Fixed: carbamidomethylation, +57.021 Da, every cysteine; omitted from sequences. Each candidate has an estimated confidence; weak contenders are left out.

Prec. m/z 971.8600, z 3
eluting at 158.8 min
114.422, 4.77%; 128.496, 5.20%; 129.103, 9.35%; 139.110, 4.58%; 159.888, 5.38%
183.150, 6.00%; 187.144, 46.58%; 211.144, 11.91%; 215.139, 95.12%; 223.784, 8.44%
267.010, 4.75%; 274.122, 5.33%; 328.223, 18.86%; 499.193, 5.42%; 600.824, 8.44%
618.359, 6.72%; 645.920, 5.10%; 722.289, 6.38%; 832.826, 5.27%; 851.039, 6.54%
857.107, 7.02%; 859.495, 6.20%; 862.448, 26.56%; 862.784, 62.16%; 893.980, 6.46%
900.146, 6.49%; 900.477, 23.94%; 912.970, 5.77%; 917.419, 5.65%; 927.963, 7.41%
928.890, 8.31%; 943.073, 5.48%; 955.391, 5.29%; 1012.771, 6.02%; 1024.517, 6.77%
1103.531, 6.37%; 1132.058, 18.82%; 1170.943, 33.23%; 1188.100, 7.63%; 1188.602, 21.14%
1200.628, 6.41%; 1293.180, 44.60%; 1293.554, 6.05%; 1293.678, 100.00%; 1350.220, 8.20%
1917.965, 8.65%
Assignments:
m/z 618.359: y6
m/z 859.495: y8
m/z 1200.628: y11
m/z 600.824: y11 2+
m/z 893.980: y16 2+
m/z 1024.517: y18 2+
m/z 1132.058: y20 2+
m/z 1188.602: y21 2+
m/z 1293.678: y23 2+
m/z 862.784: y23 3+
m/z 1350.220: y24 2+
m/z 900.477: y24 3+
m/z 215.139: b2
m/z 328.223: b3
m/z 187.144: a2
m/z 183.150: internal IP-CO
m/z 211.144: internal IP
Sequence: TIIPLISQCTPKVDFPQ[Deamidated]DQLTALTGR
Estimated probability: 0.75
Not ruled out: TIIPLISQCTPKVDFPQDQ[Deamidated]LTALTGR, probability 0.15
From protein: Malate dehydrogenase, mitochondrial (MDH2, P40926)
Protein's organism: Homo sapiens

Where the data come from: The sample originates from Homo sapiens. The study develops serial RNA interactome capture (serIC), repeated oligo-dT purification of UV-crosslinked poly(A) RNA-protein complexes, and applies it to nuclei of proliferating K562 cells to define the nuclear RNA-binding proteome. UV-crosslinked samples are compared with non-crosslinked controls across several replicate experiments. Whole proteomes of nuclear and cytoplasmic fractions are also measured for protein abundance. Experimental condition: strain: K562; material: cytoplasmic fraction; extract: total protein; method: nanoLC-MS/MS Q Exactive Plus, data-dependent; fraction: unfractionated. The peptides result from digestion with trypsin. Peptides were fragmented with HCD.